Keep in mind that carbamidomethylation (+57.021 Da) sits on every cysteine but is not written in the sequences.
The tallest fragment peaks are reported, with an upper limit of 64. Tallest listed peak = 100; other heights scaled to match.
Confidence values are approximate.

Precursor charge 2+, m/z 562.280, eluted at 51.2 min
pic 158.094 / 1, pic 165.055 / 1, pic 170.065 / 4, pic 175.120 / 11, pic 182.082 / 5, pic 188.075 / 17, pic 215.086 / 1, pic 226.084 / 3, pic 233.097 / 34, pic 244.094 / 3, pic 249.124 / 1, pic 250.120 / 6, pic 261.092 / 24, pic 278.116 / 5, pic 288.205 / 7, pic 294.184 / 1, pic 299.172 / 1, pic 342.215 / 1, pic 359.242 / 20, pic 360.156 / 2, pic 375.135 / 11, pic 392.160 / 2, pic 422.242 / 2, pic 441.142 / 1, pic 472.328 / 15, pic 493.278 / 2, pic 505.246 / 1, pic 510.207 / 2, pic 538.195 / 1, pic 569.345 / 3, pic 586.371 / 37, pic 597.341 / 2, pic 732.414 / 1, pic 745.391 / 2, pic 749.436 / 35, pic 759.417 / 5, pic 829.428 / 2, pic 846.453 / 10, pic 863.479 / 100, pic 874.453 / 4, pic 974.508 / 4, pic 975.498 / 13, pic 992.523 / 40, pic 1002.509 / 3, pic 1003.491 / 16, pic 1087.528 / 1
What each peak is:
y1: 175.120
y2: 288.205
y3: 359.242
y4: 472.328
y5: 586.371
y6: 749.436
y7: 863.479
y8: 992.523
b2: 261.092
b3: 375.135
b4: 538.195
y1-NH3: 158.094
y3-NH3: 342.215
y5-NH3: 569.345
y6-NH3: 732.414
y7-NH3: 846.453
y8-H2O: 974.508
y8-NH3: 975.498
a2: 233.097
a4: 510.207
internal-EN-H2O: 226.084
internal-EN: 244.094
internal-NY-CO: 250.120
internal-NY: 278.116
internal-NIA: 299.172
internal-NYN: 392.160
internal-NYNI: 505.246
Interpretation: MENYNIALR
How sure: 0.99
Mods: none
Intensity explained: 85%
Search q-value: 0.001
Observed mass: 1122.545 Da
Termini: one end was not made by the enzyme
Residues the ladder does not order: none

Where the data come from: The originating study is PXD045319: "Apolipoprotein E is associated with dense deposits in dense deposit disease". Material from Homo sapiens was analysed. Sample details: material: laser-microdissected glomeruli (FFPE kidney biopsy); clinical group: C3 glomerulonephritis. Protease for the digest: trypsin.